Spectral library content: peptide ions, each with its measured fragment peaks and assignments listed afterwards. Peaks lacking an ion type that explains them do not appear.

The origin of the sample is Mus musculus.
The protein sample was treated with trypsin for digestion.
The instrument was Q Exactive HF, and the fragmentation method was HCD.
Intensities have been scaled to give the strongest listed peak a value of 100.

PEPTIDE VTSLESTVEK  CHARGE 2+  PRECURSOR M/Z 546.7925
(129.1019,100) [y1-H2O],(130.0861,20) [y1-NH3],(147.1123,40) [y1],
(173.1280,63) [a2],(183.1122,17) [b2-H2O],(201.1230,36) [b2],
(258.1436,22) [y2-H2O],(270.1439,16) [b3-H2O],(276.1532,24) [y2],
(330.1641,7) [internal-SLE],(375.2204,14) [y3],(417.1932,5) [internal-SLES],
(563.3010,15) [y5],(692.3423,22) [y6],(805.4221,10) [y7],
(892.4600,42) [y8],(993.5114,13) [y9]
Certainty: 0.99

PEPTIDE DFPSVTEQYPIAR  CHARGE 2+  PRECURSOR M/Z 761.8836
(120.0807,16) [F immonium],(136.0755,20) [Y immonium],(157.0966,18) [internal-PS-CO],
(159.1128,8) [internal-SV-CO],(167.0811,37) [internal-PS-H2O],(173.1279,5) [internal-VT-CO],
(175.1186,27) [y1],(185.0916,46) [internal-PS],(187.1074,5) [internal-SV],
(201.1221,9) [internal-VT],(211.1430,3) [internal-PI],(231.0968,3) [internal-TE],
(233.1283,4) [internal-YP-CO],(235.1070,63) [a2],(246.1554,8) [y2],
(261.1233,3) [internal-YP],(263.1024,20) [b2],(266.1491,39) [internal-PSV-H2O],
(284.1601,18) [internal-PSV],(359.1566,4) [internal-TEQ],(359.2367,3) [y3],
(360.1542,6) [b3],(385.2084,9) [internal-PSVT],(389.1822,6) [internal-QYP],
(429.1741,13) [b4-H2O],(439.2698,6) [y4-NH3],(447.1885,4) [b4],
(456.2924,46) [y4],(514.2495,6) [internal-PSVTE],(528.2440,6) [b5-H2O],
(619.3556,33) [y5],(621.8234,9) [y11-H2O^2+],(630.8307,42) [y11^2+],
(747.4144,31) [y6],(876.4575,35) [y7],(959.4936,3) [y8-H2O],
(960.4786,5) [y8-NH3],(977.5037,100) [y8],(1076.5707,27) [y9],
(1145.5925,3) [y10-H2O],(1163.6055,34) [y10],(1260.6586,25) [y11]
Certainty: 0.99